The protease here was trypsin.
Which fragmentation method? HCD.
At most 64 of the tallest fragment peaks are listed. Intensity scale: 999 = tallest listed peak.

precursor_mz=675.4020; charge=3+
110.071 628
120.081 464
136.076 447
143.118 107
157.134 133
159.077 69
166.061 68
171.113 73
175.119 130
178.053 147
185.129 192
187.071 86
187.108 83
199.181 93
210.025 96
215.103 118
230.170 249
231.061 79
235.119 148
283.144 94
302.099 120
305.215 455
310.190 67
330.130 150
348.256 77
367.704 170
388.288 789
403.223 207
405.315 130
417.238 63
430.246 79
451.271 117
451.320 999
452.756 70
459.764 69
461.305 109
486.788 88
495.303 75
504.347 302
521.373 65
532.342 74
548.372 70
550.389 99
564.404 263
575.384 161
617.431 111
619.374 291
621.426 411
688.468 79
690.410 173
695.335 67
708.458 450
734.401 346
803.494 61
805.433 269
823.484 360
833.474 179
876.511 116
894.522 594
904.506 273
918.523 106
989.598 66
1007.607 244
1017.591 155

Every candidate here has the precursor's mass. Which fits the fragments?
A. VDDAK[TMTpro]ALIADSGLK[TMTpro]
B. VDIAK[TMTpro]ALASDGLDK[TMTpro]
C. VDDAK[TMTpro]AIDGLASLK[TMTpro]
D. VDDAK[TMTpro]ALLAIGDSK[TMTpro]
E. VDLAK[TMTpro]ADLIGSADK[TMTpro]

Option: A; peptide: VDDAK[TMTpro]ALIADSGLK[TMTpro]. For the b and y ions, the match counts are 14 for A, 2 for B, 10 for C, 11 for D and 5 for E.

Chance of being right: 99%
Interpreted peaks: {"a2": 187.108, "b2": 215.103, "internal-DDA": 302.099, "cleaved tag": 305.215, "b3": 330.130, "b5(2+)": 417.238, "y1": 451.320, "b6(2+)": 452.756, "y7-H2O(2+)": 495.303, "y2": 564.404, "internal-AK[TMTpro]A": 575.384, "internal-K[TMTpro]AL": 617.431, "internal-DAK[TMTpro]": 619.374, "y3": 621.426, "internal-AK[TMTpro]AL": 688.468, "internal-DAK[TMTpro]A": 690.410, "y4": 708.458, "internal-DDAK[TMTpro]": 734.401, "y5": 823.484, "b5": 833.474, "y6-H2O": 876.511, "y6": 894.522, "b6": 904.506, "y7-H2O": 989.598, "y7": 1007.607, "b7": 1017.591}